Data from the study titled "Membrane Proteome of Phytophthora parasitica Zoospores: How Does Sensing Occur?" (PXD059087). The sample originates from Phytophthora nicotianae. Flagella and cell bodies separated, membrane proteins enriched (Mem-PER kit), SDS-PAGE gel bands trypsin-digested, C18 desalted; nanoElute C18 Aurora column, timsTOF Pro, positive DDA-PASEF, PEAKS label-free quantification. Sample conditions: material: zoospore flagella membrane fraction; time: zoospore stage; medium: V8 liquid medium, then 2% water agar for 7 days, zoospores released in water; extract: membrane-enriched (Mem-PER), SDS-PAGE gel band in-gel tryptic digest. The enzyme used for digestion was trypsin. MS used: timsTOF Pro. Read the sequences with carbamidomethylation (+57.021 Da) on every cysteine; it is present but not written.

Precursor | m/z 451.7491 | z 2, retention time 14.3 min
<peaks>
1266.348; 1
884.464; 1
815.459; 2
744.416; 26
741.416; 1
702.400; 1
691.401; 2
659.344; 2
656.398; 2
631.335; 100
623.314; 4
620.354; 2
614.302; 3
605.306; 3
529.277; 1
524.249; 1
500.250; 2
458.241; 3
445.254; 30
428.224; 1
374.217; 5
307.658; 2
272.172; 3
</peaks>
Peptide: SAIWAAQR
How sure: 0.99
Lower-ranked matches: n/a
PTMs: none
Monoisotopic mass: 901.4770 Da
Precursor mass error: +7.4 ppm
Precursor neutral mass: 901.484 Da
Annotation:
<peaks>
1266.348; 1 <n/a>
884.464; 1 <n/a>
815.459; 2 <y7>
744.416; 26 <y6>
741.416; 1 <n/a>
702.400; 1 <n/a>
691.401; 2 <n/a>
659.344; 2 <n/a>
656.398; 2 <n/a>
631.335; 100 <y5>
623.314; 4 <n/a>
620.354; 2 <n/a>
614.302; 3 <y5-NH3>
605.306; 3 <n/a>
529.277; 1 <b5>
524.249; 1 <n/a>
500.250; 2 <n/a>
458.241; 3 <b4>
445.254; 30 <y4>
428.224; 1 <y4-NH3>
374.217; 5 <y3>
307.658; 2 <y5-NH3++>
272.172; 3 <n/a>
</peaks>